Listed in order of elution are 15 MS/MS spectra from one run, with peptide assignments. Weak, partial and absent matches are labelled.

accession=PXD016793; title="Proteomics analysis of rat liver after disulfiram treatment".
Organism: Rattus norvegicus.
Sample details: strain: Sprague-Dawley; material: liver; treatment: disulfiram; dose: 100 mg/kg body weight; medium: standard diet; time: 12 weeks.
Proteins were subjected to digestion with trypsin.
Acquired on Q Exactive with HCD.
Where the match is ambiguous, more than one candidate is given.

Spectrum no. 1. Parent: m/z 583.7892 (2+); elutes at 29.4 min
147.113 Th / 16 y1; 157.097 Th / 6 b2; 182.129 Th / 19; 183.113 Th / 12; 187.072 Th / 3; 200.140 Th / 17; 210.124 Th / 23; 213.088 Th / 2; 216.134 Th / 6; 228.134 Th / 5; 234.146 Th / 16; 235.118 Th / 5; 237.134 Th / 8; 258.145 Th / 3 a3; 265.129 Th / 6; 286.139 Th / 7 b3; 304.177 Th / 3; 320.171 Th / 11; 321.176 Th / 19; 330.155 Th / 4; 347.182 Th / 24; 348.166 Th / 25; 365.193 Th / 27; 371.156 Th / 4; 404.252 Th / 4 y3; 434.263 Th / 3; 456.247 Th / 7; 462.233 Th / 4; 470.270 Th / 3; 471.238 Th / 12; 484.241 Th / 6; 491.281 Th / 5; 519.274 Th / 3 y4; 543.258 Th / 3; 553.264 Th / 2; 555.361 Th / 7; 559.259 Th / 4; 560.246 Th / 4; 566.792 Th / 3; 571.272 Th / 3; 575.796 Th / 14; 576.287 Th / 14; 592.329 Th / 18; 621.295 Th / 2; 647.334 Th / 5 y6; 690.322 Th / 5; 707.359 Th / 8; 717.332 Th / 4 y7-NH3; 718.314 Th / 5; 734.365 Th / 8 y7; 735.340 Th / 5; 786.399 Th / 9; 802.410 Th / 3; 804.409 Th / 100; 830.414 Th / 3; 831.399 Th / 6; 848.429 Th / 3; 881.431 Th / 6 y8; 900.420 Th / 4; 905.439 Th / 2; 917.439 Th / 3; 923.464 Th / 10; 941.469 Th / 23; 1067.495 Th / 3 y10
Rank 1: VGEFSGAN(+0.98)KEK - 85%

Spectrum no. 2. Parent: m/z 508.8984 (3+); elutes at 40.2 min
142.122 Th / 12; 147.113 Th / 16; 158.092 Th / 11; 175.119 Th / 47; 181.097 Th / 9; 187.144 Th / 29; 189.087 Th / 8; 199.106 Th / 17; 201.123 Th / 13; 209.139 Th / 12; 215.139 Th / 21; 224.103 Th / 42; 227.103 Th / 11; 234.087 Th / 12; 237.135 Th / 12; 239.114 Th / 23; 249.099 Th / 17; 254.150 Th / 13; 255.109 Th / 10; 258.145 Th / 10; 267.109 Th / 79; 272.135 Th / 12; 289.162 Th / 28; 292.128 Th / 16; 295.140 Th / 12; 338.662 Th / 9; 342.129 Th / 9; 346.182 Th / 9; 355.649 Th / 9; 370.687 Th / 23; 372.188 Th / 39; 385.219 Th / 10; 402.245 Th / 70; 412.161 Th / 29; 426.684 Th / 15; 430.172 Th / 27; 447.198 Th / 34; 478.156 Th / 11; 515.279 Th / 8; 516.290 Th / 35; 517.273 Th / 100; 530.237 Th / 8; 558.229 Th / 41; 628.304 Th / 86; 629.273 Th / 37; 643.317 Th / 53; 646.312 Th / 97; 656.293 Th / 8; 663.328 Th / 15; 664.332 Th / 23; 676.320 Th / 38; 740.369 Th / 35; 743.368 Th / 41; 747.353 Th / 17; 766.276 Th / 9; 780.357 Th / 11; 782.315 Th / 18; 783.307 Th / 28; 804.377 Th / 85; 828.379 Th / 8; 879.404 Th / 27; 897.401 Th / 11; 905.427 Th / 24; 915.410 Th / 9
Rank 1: unidentified

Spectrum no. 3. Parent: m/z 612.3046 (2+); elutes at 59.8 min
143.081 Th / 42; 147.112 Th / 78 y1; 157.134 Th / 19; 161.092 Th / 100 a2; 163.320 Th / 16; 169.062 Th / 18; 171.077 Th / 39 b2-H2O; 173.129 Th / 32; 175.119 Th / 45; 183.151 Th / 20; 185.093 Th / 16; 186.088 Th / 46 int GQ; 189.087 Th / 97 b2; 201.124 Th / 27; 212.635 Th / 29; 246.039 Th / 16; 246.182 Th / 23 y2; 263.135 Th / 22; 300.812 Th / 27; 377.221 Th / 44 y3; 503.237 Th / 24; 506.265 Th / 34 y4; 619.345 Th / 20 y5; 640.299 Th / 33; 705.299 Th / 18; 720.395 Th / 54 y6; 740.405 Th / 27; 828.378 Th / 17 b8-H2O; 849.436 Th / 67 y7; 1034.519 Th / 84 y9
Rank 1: STGQETIEMVK isolated at M+1 - 99%

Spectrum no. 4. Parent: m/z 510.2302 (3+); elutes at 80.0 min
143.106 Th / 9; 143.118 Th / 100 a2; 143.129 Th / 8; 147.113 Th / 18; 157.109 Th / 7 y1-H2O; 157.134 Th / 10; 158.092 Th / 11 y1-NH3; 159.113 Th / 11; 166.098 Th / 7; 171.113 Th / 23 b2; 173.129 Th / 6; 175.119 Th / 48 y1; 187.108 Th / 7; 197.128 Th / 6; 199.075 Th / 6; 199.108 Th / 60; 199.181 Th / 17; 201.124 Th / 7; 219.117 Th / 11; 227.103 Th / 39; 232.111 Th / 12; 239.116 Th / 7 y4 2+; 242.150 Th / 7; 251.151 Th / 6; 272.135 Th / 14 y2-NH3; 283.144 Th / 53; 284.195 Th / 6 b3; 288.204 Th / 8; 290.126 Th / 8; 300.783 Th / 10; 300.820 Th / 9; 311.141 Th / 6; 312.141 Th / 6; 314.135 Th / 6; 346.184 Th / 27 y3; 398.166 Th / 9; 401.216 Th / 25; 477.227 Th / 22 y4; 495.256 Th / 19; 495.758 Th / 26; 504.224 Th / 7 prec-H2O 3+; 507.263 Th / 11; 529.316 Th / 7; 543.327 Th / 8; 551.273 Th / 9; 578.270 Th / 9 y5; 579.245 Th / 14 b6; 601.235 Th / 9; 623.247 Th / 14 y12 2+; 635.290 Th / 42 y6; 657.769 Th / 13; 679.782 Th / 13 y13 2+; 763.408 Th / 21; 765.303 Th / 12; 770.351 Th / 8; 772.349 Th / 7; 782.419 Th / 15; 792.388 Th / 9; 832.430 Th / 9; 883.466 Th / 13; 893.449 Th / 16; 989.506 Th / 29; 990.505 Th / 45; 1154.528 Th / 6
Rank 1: GILAADESVGTMGNR + a calcium ion in place of two protons (+37.947 Da) (site open) - 90%

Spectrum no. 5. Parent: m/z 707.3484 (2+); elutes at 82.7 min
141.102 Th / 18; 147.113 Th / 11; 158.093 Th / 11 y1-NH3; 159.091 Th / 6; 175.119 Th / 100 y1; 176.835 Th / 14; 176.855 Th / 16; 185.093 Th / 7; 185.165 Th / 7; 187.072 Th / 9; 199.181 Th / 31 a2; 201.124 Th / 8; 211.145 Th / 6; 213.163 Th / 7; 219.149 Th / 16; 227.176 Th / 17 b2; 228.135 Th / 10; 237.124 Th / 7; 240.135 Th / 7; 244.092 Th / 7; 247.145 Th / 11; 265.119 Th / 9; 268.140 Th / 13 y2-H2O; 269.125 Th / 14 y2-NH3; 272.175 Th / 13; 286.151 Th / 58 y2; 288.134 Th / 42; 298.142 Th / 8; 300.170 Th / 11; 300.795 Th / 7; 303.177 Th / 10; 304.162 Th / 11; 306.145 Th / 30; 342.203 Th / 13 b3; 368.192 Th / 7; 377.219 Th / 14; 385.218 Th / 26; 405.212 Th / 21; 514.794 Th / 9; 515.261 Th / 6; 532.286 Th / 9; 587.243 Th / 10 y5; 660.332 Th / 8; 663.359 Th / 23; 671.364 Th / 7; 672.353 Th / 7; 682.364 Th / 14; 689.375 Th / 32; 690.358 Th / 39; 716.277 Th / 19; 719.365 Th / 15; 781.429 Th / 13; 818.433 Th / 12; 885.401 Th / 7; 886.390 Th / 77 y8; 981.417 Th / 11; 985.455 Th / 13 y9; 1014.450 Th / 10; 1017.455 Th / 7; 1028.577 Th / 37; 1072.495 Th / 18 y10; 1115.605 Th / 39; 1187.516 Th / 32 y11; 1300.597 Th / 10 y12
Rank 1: ILDSVGIEADDE(-18.01)R - 75%; or ILDSVGIEAD(-18.01)DER - 5%; or ILDSVGIEADD(-18.01)ER - 5%
The fragments leave the site open.

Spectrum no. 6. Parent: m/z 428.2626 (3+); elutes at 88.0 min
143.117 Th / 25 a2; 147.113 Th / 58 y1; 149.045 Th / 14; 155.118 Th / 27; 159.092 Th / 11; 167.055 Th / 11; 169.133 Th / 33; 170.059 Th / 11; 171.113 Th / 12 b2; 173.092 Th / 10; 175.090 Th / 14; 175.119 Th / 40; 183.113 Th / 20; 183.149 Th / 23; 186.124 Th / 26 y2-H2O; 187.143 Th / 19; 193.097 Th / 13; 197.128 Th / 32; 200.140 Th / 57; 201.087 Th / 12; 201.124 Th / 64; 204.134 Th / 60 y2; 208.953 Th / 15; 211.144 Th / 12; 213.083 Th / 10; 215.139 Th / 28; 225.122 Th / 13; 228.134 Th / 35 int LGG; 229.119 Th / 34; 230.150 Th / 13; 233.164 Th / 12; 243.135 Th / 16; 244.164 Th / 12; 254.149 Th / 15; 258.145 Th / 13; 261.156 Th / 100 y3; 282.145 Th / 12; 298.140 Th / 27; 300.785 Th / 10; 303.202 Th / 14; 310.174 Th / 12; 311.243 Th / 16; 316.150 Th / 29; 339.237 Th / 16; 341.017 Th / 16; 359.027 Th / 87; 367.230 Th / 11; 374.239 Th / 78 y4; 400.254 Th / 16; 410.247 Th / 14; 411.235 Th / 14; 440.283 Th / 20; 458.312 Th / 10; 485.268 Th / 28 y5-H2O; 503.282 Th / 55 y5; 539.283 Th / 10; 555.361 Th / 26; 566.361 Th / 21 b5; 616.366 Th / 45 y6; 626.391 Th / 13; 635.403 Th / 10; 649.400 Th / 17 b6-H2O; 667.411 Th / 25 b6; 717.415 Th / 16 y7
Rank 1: GIK(+57.02)PITLELGGK - 40%; or (+57.02)-GIKPITLELGGK - 30%
The fragments leave the site open.

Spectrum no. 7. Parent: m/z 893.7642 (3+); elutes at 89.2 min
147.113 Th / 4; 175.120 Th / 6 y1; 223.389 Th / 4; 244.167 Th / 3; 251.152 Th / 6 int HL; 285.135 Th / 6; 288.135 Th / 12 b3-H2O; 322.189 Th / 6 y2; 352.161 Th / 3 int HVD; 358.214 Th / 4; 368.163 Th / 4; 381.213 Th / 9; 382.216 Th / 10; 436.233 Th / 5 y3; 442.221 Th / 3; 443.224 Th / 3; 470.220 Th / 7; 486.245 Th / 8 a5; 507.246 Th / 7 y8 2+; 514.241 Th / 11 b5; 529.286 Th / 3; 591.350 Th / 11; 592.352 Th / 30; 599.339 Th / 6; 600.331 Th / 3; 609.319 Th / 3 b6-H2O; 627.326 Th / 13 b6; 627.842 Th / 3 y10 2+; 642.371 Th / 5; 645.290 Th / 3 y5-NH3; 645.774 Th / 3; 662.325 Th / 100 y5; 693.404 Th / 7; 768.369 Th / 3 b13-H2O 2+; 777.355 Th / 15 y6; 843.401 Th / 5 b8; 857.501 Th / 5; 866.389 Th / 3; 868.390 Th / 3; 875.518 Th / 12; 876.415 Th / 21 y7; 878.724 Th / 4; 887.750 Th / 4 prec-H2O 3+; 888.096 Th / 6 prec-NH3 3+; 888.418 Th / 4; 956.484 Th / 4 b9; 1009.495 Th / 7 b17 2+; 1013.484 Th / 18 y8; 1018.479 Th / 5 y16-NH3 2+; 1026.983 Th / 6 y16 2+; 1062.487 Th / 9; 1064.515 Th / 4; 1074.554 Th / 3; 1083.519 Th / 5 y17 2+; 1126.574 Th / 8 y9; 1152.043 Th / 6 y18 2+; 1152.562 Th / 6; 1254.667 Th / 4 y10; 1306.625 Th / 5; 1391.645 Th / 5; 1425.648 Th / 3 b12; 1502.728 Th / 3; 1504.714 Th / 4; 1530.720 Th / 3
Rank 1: GTFAHLSELH(+57.02)C(+57.02)DKLHVDPENFR - 70%

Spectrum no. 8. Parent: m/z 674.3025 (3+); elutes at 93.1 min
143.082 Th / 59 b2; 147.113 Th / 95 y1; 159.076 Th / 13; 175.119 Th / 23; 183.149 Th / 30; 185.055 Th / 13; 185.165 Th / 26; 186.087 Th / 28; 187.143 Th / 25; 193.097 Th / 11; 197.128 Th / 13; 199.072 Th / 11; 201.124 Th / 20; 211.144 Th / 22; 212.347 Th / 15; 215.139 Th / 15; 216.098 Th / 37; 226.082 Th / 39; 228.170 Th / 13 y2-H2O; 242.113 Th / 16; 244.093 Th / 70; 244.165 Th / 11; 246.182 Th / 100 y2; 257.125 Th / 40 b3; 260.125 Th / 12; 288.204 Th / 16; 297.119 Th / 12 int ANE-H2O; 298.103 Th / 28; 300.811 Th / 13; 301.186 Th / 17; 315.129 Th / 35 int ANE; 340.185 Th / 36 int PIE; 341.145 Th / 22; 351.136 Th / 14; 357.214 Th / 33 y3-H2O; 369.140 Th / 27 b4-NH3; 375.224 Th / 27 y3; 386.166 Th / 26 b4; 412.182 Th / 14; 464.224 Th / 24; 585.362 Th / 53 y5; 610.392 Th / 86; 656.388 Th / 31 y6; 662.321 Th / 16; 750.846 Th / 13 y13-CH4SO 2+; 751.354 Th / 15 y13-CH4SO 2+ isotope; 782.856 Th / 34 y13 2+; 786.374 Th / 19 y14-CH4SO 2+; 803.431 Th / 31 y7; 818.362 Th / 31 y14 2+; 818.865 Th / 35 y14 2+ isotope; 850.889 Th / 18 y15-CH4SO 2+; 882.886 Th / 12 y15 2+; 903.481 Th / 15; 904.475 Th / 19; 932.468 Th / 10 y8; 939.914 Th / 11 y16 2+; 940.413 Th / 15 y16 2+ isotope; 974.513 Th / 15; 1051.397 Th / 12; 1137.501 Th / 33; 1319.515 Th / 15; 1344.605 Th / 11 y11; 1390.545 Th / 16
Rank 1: AANEAGYFNEEM(+15.99)APIEVK and a sodium ion in place of a proton (+21.982 Da), position not fixed by the fragments - 90%

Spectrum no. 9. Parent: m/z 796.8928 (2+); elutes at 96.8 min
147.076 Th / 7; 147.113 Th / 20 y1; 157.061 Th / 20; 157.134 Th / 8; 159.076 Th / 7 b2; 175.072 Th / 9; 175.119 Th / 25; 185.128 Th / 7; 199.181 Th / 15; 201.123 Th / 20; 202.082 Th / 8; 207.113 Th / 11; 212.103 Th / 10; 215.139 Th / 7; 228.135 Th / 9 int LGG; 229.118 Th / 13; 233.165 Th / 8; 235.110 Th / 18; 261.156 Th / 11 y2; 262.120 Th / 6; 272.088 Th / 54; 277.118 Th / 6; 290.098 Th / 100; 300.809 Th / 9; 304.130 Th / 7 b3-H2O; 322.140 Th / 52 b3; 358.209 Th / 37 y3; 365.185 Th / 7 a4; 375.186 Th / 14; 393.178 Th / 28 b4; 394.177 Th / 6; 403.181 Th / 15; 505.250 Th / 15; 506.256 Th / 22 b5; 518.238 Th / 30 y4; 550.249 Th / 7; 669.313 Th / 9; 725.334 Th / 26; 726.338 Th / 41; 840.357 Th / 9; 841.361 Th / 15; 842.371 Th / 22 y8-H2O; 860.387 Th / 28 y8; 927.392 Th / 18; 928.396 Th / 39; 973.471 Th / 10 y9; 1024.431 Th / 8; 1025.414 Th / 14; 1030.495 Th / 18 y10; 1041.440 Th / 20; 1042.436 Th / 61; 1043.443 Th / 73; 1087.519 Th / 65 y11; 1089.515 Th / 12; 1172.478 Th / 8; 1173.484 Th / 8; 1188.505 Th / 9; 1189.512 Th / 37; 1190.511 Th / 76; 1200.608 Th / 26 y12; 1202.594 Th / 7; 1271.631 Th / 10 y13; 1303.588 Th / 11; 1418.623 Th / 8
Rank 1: SAYALGGLGS(+27.99)GIC(+57.02)PNK - 85%

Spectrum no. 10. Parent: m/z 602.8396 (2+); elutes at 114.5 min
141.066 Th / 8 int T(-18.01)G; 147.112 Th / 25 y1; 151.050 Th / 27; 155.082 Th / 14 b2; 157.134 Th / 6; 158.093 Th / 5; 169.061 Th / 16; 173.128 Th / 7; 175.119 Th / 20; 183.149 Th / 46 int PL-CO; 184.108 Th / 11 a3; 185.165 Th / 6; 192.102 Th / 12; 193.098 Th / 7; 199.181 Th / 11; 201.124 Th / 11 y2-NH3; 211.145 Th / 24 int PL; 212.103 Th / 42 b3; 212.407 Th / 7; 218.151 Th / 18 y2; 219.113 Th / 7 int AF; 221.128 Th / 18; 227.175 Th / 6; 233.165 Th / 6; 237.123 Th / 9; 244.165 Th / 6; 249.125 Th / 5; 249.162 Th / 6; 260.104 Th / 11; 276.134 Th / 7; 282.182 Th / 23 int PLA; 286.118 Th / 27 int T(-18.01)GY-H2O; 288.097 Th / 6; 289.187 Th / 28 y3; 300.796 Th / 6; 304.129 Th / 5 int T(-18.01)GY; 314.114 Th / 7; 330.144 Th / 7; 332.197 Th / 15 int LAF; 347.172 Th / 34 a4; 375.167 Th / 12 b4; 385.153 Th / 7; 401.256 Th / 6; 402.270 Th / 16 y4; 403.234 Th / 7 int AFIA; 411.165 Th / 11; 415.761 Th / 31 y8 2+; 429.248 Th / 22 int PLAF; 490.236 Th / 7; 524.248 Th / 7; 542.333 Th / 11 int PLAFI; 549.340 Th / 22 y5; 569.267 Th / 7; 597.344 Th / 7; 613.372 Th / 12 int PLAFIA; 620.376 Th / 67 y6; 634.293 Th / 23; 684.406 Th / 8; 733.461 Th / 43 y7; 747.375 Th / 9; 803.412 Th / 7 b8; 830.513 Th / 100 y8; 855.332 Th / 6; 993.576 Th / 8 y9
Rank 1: AT(-18.01)GYPLAFIAAK - 85%

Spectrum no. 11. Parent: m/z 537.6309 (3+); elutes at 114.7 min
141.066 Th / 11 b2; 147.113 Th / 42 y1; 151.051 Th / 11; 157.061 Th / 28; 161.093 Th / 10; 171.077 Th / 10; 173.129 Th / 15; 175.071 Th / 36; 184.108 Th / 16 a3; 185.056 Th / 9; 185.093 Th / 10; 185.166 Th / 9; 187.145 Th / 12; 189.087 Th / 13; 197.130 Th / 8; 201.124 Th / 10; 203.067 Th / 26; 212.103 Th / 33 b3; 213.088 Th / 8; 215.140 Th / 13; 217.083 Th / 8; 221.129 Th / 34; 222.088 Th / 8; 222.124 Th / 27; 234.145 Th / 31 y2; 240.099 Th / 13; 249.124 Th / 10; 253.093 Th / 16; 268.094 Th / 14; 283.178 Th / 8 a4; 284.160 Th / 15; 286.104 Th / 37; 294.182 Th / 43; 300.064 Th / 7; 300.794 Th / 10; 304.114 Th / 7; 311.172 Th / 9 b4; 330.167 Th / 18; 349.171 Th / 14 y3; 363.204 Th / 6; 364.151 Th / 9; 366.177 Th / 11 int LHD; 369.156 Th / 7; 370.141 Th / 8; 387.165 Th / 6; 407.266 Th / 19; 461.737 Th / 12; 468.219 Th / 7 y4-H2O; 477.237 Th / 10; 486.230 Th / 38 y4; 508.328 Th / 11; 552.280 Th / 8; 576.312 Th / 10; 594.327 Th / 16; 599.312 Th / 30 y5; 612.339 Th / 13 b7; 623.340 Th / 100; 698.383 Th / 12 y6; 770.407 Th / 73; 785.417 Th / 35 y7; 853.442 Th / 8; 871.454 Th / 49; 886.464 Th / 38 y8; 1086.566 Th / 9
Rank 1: GT(-18.01)AVLTSLTSVLHDSK - 65%; or GTAVLT(-18.01)SLTSVLHDSK - 15%
The fragments leave the site open.

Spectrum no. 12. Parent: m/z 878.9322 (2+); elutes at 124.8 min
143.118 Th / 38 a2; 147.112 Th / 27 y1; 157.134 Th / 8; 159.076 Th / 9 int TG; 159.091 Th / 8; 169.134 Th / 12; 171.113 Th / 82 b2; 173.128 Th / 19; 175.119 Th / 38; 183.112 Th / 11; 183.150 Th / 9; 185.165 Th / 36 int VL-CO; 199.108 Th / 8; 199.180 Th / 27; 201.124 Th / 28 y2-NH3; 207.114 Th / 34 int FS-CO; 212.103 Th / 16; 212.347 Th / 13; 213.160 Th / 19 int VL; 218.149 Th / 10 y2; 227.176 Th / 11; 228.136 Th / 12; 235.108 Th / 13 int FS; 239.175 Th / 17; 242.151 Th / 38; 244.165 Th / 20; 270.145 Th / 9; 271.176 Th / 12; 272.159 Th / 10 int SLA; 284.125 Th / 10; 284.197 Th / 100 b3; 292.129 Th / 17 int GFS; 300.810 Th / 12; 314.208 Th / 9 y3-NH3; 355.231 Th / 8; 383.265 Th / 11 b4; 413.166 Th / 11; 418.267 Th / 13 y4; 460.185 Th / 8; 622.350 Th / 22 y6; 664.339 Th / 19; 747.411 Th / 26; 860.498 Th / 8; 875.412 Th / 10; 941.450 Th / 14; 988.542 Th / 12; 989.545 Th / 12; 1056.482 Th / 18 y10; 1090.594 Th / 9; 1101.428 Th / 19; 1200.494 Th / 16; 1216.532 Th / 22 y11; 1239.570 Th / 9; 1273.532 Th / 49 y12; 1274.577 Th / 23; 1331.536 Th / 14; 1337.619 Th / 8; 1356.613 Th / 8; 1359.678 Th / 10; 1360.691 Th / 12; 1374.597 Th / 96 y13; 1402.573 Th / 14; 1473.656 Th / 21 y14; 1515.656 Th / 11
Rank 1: AVLVTGC(+57.02)DS(+27.99)GFGFSLAK - 85%

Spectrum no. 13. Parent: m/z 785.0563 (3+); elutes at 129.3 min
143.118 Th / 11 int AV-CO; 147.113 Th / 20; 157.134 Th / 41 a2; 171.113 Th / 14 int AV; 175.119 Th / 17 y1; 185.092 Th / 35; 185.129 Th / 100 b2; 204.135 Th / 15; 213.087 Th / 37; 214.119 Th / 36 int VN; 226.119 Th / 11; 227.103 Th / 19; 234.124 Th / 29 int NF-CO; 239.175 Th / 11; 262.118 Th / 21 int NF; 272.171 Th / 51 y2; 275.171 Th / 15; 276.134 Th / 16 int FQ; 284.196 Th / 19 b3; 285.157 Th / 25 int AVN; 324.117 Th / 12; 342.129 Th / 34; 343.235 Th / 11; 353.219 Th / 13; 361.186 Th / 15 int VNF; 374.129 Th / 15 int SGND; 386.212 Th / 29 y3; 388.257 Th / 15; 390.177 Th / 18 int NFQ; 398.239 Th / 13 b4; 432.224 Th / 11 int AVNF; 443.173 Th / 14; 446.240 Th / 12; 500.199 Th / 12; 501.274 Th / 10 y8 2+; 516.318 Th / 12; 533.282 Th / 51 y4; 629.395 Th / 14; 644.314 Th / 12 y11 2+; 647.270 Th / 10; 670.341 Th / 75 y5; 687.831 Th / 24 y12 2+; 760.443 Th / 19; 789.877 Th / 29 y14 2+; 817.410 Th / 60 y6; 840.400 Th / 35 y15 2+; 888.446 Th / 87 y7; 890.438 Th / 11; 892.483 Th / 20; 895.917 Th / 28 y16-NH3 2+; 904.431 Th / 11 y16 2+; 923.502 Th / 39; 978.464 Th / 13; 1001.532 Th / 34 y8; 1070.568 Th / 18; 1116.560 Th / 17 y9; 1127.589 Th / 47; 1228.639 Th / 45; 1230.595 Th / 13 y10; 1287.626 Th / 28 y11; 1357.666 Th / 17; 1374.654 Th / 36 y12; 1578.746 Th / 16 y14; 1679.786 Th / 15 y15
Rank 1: IAVNFQTGFSGNDIAFHFNPR isolated at M+1 - 99%

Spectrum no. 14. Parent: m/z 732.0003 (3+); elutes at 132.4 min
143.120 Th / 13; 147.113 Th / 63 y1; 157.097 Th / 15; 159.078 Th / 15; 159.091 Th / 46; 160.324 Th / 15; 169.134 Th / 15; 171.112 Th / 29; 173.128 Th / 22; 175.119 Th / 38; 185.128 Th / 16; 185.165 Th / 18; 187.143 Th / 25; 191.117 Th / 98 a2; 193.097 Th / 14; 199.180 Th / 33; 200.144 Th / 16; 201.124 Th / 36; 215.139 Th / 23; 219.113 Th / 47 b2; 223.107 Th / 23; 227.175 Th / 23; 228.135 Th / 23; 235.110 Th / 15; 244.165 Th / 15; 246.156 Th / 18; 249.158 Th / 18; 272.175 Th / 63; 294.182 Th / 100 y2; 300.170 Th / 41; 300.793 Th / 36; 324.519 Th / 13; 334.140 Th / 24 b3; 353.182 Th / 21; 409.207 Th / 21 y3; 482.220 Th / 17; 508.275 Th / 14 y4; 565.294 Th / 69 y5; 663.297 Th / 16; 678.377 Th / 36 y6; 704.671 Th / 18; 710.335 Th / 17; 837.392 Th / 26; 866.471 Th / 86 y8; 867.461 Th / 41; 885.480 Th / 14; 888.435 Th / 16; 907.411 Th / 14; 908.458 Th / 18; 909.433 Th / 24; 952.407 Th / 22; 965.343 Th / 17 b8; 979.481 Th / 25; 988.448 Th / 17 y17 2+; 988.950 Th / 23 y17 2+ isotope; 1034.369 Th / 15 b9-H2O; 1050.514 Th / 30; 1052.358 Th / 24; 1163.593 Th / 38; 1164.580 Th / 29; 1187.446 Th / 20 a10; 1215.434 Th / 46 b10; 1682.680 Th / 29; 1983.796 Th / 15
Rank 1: FADDTYTESYISTIGVDFK + a sodium ion in place of a proton (+21.982 Da) (site open) - 90%

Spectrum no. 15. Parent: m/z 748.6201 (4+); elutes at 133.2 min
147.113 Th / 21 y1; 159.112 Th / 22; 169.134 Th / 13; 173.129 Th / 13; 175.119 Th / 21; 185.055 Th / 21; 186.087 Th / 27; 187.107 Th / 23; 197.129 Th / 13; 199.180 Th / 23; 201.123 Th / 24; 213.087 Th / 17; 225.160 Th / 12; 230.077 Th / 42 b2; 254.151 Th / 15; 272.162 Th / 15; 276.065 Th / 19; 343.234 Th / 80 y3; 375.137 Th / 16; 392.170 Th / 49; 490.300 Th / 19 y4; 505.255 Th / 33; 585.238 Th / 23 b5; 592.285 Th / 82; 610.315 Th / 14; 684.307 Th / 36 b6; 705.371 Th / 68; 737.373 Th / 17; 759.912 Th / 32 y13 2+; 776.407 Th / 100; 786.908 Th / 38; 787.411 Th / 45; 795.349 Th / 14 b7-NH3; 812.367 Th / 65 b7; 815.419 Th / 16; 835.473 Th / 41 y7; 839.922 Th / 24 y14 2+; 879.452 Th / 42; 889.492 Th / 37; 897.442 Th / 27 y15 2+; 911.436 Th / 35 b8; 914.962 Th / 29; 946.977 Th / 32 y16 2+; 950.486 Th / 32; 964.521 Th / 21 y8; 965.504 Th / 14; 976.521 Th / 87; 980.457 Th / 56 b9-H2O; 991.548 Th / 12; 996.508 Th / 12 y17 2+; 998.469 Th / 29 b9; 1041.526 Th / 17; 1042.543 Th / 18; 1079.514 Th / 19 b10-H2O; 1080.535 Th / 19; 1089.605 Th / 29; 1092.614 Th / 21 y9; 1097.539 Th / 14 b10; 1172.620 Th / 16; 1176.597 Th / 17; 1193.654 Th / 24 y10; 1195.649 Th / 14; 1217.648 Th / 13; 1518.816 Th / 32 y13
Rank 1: DNFAHVQVSVVDC(+57.02)PDLTKEPFTFPVK isolated at M+2 - 90%